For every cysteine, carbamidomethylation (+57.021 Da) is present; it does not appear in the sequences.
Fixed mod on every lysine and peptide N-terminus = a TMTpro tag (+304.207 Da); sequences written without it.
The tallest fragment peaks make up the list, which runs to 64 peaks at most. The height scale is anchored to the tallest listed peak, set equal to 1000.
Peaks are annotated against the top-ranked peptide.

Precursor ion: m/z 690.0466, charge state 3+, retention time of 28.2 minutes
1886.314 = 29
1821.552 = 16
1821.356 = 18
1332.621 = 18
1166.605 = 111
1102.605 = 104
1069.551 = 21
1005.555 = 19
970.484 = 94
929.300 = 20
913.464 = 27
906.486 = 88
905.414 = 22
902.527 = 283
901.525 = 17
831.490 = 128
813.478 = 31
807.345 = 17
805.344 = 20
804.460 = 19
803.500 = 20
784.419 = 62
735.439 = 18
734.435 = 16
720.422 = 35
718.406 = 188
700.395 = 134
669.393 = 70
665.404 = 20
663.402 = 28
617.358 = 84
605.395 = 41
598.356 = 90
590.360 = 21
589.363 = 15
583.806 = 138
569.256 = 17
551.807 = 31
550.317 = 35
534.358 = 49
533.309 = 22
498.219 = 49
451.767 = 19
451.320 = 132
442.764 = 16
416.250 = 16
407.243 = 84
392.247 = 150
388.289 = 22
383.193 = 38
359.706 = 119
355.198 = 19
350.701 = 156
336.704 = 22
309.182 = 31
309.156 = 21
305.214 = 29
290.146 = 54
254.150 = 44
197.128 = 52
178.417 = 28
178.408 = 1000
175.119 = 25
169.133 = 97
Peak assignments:
ion	m/z
int. PVG	254.150
tag ion	305.214
int. PVGE	383.193
b1	392.247
y1	451.320
int. PVGED	498.219
y2-CH4SO	534.358
y8-CH4SO^2	551.807
int. PVGEDA	569.256
y8^2	583.806
a3	589.363
y2	598.356
y3-CH4SO	605.395
b3	617.358
y3	669.393
b4-H2O	700.395
b4	718.406
y4-CH4SO	720.422
y4	784.419
a5	803.500
b5-H2O	813.478
b5	831.490
b6	902.527
y6-CH4SO	906.486
y5	913.464
y6	970.484
y7-CH4SO	1005.555
y7	1069.551
y8-CH4SO	1102.605
y8	1166.605
Rank 1: SPQTLAPVGEDAM[Oxidation]K
Reliability: secure, 99%
Modified residues: oxidation on M13
Precursor mass error: +0.6 ppm
Matched intensity: 52%
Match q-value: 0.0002

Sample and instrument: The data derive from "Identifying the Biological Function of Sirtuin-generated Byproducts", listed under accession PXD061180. Origin (species): Homo sapiens. The sample: strain: HCT116; material: cell lysate; extract: soluble fraction after 48-58 °C heat gradient; multiplexed treatments: water control, O-acetyl-ADP-ribose, ADP-ribose, nicotinamide, NAD, AMP (1 mM each). Digestion enzyme: trypsin. The measurements used Orbitrap Fusion Lumos as the mass spectrometer and HCD for fragmentation.